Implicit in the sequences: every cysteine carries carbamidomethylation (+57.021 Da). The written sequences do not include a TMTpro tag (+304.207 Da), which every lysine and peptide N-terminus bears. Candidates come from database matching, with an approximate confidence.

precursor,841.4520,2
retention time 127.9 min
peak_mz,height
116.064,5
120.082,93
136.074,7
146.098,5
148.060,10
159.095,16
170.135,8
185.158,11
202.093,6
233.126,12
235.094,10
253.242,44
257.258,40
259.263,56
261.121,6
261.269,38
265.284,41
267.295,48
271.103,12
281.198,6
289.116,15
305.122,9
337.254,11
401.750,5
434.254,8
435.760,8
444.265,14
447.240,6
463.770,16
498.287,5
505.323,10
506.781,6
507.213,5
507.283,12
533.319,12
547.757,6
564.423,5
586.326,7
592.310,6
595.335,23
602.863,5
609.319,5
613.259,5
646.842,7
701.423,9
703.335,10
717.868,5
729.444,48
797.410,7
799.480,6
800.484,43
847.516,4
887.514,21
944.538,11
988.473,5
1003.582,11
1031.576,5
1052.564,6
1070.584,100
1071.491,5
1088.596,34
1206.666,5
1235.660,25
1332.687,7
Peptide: EVPVASGSGFIVSE
Est. probability: 99%
PTMs: only the fixed ones | Formula: C69[13C]7H121N15[15N]2O25 | Monoisotopic mass: 1680.8895 Da | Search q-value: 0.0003 | From protein: Serine protease HTRA1 (Htra1, A0A8C2MY60) | Location: 198-211 | Observed mass: 1680.889 Da | Specificity: one end was not made by the enzyme | Stretches of unproven order: P3-V4, I11-V12
Annotated peaks:
m/z 148.06: y1
m/z 235.09: y2
m/z 447.24: y4
m/z 434.25: b1
m/z 533.32: b2
m/z 729.44: b4
m/z 800.48: b5
m/z 887.51: b6
m/z 944.54: b7
m/z 1031.58: b8
m/z 1088.60: b9
m/z 1235.66: b10
m/z 1070.58: b9-H2O
m/z 505.32: a2
m/z 289.12: internal-SGSG
m/z 120.08: imm. F

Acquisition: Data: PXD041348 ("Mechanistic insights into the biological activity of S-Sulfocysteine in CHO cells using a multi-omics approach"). Sample: Cricetulus griseus. The study examines how S-sulfocysteine, a cysteine derivative used in feeds, is taken up and metabolized by antibody-producing CHO-K1 GS cells during a fed-batch process. Cells fed cysteine or S-sulfocysteine were sampled over culture days for metabolomics and TMT-based proteomics. These runs are high-pH fractions of one TMT-multiplexed day-10 proteome sample. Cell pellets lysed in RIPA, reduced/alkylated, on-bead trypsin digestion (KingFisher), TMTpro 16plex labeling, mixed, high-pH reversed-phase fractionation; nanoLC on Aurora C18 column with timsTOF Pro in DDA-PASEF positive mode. Digest: trypsin. Acquisition was done on timsTOF Pro.